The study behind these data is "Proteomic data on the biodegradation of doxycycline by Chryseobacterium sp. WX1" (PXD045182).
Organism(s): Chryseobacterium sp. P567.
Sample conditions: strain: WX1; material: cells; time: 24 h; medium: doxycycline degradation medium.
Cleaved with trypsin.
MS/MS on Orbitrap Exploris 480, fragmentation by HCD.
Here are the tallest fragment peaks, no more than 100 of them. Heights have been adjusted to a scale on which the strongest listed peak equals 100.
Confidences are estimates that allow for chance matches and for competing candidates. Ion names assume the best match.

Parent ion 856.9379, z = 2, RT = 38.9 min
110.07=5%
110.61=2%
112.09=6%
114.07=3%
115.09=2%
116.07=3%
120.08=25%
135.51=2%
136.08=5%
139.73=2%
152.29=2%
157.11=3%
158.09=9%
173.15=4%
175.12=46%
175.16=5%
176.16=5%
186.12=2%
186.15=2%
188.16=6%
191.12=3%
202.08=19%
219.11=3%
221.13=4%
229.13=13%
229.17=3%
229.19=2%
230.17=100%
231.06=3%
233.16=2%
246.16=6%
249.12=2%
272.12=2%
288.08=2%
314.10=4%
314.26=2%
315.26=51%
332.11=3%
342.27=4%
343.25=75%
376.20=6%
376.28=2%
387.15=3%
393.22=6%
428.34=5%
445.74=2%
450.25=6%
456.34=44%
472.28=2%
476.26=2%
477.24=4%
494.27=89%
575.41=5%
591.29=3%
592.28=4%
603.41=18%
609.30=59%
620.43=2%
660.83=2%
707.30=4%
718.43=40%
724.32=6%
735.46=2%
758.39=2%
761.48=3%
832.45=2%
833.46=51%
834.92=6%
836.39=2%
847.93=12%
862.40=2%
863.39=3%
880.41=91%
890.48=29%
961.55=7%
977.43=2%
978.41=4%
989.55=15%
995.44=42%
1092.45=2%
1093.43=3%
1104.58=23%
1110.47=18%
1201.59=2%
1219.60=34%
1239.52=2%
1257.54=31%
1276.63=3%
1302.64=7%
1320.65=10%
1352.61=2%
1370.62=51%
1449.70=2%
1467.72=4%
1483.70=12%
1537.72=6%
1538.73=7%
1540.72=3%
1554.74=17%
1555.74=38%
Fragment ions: 175.12 is y1, 246.16 is y2, 393.22 is y3, 494.27 is y4, 609.30 is y5, 724.32 is y6, 880.41 is y8, 995.44 is y9, 1110.47 is y10, 1257.54 is y11, 1370.62 is y12, 343.25 is b1, 456.34 is b2, 603.41 is b3, 718.43 is b4, 833.46 is b5, 890.48 is b6, 989.55 is b7, 1104.58 is b8, 1219.60 is b9, 1320.65 is b10, 1467.72 is b11, 157.11 is y1-H2O, 158.09 is y1-NH3, 229.13 is y2-NH3, 376.20 is y3-NH3, 476.26 is y4-H2O, 477.24 is y4-NH3, 591.29 is y5-H2O, 592.28 is y5-NH3, 707.30 is y6-NH3, 862.40 is y8-H2O, 863.39 is y8-NH3, 977.43 is y9-H2O, 978.41 is y9-NH3, 1092.45 is y10-H2O, 1093.43 is y10-NH3, 1239.52 is y11-H2O, 1352.61 is y12-H2O, 1201.59 is b9-H2O, 1302.64 is b10-H2O, 1449.70 is b11-H2O, 315.26 is a1, 428.34 is a2, 575.41 is a3, 961.55 is a7, 847.93 is prec-H2O++, 191.12 is internal FA-CO, 219.11 is internal FA, 221.13 is internal TF-CO, 231.06 is internal DD, 249.12 is internal TF, 272.12 is internal DGV, 288.08 is internal DDG, 314.10 is internal DDT-H2O, 332.11 is internal DDT, 387.15 is internal DDGV, 112.09 is immonium R-NH3, 120.08 is immonium F, 230.17 is cleaved tag
Top hit: [TMT6plex]-ILFDDGVDDTFAR
Confidence in the match: near certain, 99%
Molecular formula: C74[13C]4H118N17[15N]O25
Calculated monoisotopic mass: 1711.8620 Da
Explained intensity: 85%
Bond coverage: 12 of 12